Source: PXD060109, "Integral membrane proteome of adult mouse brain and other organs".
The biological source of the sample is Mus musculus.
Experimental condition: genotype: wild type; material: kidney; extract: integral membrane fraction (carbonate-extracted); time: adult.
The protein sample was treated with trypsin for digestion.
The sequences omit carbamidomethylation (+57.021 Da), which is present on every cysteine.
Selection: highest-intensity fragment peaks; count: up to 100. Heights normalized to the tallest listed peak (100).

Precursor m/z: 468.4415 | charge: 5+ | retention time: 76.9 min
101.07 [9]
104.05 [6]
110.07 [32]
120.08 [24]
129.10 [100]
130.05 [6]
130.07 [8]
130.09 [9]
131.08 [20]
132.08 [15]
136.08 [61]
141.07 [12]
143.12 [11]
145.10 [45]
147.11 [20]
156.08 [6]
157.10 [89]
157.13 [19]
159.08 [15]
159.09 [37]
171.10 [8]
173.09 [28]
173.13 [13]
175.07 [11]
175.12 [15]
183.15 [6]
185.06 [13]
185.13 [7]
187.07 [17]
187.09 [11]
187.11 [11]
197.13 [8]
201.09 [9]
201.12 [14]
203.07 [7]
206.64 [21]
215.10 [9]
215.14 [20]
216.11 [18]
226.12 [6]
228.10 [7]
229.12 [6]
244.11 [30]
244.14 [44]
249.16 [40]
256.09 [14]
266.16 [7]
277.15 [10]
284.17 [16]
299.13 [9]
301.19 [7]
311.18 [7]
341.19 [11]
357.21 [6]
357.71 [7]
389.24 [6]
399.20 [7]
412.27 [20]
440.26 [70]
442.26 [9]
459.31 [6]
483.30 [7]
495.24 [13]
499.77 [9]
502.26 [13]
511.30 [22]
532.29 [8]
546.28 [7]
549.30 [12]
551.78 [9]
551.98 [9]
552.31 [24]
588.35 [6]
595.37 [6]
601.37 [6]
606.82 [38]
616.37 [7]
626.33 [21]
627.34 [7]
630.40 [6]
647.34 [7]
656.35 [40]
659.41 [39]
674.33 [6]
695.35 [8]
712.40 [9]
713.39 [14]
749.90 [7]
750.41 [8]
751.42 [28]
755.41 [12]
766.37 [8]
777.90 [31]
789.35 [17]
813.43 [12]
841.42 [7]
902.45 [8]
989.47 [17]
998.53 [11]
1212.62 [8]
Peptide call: RSPVADSAGWVDVDKETLQHK
ID confidence: 0.99
Chemical formula: C101H160N30O34 | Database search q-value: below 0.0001 | Protein match: Sulfide:quinone oxidoreductase, mitochondrial (Sqor, Q9R112) | Protein positions: 306-326 | Species: Mus musculus | Observed mass: 2337.171 Da
Annotation: {"101.07": "Q immonium", "110.07": "H immonium", "129.10": "y(1)-H2O", "130.09": "y(1)-NH3", "147.11": "y(1)", "159.09": "W immonium", "171.10": "b(3)++", "244.14": "b(2)", "266.16": "y(2)-H2O", "284.17": "y(2)", "341.19": "b(3)", "440.26": "b(4)", "442.26": "y(7)++", "483.30": "a(5)", "499.77": "y(8)++", "511.30": "b(5)", "549.30": "y(9)++", "606.82": "y(10)++", "626.33": "b(6)", "647.34": "y(11)-H2O++", "656.35": "y(11)++", "695.35": "b(7)-H2O", "755.41": "y(6)", "777.90": "y(13)++", "813.43": "y(14)++", "841.42": "b(9)", "998.53": "y(8)", "1212.62": "y(10)"}
Apparently also in the isolation window: TAELSLDQFHDK, 3+, precursor 468.56. Ions: b(2) 173.09, y(3) 399.20, y(5) 674.33, y(6) 789.35, y(8) 989.47